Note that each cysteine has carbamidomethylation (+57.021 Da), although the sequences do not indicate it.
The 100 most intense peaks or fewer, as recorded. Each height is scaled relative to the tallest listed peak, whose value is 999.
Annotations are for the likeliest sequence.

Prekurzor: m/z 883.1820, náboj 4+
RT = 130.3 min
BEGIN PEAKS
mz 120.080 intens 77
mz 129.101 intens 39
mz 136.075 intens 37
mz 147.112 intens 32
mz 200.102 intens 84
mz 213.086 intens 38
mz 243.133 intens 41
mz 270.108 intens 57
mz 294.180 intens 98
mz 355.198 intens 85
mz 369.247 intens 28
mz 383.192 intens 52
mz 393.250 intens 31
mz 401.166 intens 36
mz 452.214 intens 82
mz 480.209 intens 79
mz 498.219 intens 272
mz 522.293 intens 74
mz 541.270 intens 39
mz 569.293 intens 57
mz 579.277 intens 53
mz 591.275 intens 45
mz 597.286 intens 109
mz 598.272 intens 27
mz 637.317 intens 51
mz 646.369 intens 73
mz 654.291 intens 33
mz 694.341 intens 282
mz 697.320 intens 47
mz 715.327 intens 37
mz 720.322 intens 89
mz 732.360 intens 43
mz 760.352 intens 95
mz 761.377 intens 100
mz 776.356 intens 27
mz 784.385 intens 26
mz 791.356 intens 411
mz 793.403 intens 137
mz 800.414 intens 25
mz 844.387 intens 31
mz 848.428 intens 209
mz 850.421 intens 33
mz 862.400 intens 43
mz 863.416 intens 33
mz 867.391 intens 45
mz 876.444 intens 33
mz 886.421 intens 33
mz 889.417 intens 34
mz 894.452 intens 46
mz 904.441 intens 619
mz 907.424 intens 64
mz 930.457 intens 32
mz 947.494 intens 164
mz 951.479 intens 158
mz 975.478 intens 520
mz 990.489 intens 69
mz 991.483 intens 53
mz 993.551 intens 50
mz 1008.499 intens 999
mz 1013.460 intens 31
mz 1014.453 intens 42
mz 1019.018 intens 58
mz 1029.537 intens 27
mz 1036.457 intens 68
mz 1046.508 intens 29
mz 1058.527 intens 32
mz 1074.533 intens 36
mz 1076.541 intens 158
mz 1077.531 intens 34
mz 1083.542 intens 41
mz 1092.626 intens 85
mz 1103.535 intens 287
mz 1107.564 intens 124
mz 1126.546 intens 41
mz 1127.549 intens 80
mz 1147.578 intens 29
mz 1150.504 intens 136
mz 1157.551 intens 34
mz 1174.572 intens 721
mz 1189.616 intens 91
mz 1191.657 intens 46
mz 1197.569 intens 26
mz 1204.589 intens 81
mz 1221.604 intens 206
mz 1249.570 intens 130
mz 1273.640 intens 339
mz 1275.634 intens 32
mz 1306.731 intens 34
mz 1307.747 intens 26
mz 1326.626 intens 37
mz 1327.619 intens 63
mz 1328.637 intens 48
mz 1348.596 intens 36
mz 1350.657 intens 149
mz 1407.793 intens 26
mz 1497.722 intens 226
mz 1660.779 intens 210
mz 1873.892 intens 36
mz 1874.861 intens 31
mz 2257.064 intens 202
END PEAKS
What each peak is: 147.112 -> y(1) +K | 294.180 -> y(2) +F | 393.250 -> y(3) +V | 522.293 -> y(4) +E | 637.317 -> y(5) +D | 694.341 -> y(6) +G | 793.403 -> y(7) +V | 894.452 -> y(8) +T | 951.479 -> y(9) +G | 1008.499 -> y(10) +G | 1107.564 -> y(11) +V | 1221.604 -> y(12) +N | 1350.657 -> y(13) +E | 1497.722 -> y(14) +F | 1660.779 -> y(15) +Y | 1874.861 -> y(17) +DV | 2257.064 -> y(21) | 591.275 -> b(5) | 720.322 -> b(6) +E | 791.356 -> b(7) +A | 904.441 -> b(8) +L | 975.478 -> b(9) +A | 1103.535 -> b(10) +Q | 1174.572 -> b(11) +A | 1273.640 -> b(12) +V | 129.101 -> y(1)-H2O | 876.444 -> y(8)-H2O | 990.489 -> y(10)-H2O | 1204.589 -> y(12)-NH3 | 886.421 -> b(8)-H2O | 1157.551 -> b(11)-NH3 | 579.277 -> b(11)-NH3++ | 200.102 -> int(AQ) | 213.086 -> int(PD) | 270.108 -> int(PDG) | 383.192 -> int(AVPD) | 401.166 -> int(DGID) | 498.219 -> int(PDGID) | 597.286 -> int(PDGIDV) | 120.080 -> immonium F | 136.075 -> immonium Y
Best match: KEDFAEALAQAVPDGIDVYFENVGGTVGDEVFK - 99%
Calculated monoisotopic mass: 3528.6937 Da
Precursor mass error: +1.5 ppm
Share of listed intensity explained: 69%
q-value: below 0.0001
Residues the ladder does not order: K1-A5, P13-I16, D17-V18

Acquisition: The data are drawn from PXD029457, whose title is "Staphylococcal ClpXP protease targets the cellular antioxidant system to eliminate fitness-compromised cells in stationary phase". Biological source: Staphylococcus aureus. Proteolysis was carried out with trypsin. Mass spectrometer: Orbitrap Fusion Lumos.